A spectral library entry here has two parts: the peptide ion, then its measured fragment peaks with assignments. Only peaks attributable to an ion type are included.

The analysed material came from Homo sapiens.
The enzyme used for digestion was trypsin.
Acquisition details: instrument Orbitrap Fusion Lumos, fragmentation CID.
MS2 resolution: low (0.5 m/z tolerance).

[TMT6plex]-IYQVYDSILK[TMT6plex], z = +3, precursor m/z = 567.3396
```text
376.3=33% y1
377.3=7% y1 isotope
449.0=4% b5++
489.4=70% y2
490.4=31% y2 isotope
541.1=10% b7-H2O++
550.1=18% b7++
597.8=100% y8++
606.7=59% b8++
733.5=4% b4
1080.7=4% b7-H2O
1081.7=8% b7-NH3
```
Confidence: probable

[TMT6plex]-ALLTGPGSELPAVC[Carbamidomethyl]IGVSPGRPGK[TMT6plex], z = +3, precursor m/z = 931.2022
```text
414.4=24% b2
527.5=41% b3
530.4=23% y3
628.4=39% b4
685.5=35% b5
743.6=9% y5
812.6=64% y14++
840.6=38% y6
869.1=28% y15++
1026.8=21% y8
1054.2=60% y19++
1055.6=29% b9
1056.6=13% b9 isotope
1082.7=90% y20++
1083.7=56% y9
1084.9=8% y9 isotope
1131.7=34% b21++
1133.2=64% y21++
1168.8=100% b10
1169.9=9% b10 isotope
1189.7=26% y22++
1196.9=17% y10
1246.4=24% y23++
1318.9=34% b12-H2O
1356.9=46% y11
1436.0=19% b13
1624.0=38% y14
1625.0=12% y14 isotope
```
Confidence: confident

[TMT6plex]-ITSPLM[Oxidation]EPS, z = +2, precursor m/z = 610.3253
```text
203.1=23% y2
314.2=4% y3-H2O
332.2=7% y3
479.2=7% y4
531.4=12% b3
592.4=3% y5
601.5=17% parent-H2O++
689.4=10% y6
741.5=17% b5
776.4=3% y7
888.6=31% b6
1017.7=100% b7
```
Confidence: confident

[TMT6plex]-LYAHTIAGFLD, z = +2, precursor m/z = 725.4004
```text
408.3=11% b5++
500.4=25% b7++
522.3=9% y5
528.9=73% b8++
577.6=9% b3
602.5=100% b9++
659.0=62% b10++
696.4=4% b4-H2O
714.5=11% b4
716.5=28% parent-H2O++
815.5=10% b5
910.5=9% b6-H2O
911.5=3% b6-H2O isotope
928.7=20% b6
999.7=16% b7
1000.7=4% b7 isotope
1056.7=5% b8
```
Confidence: confident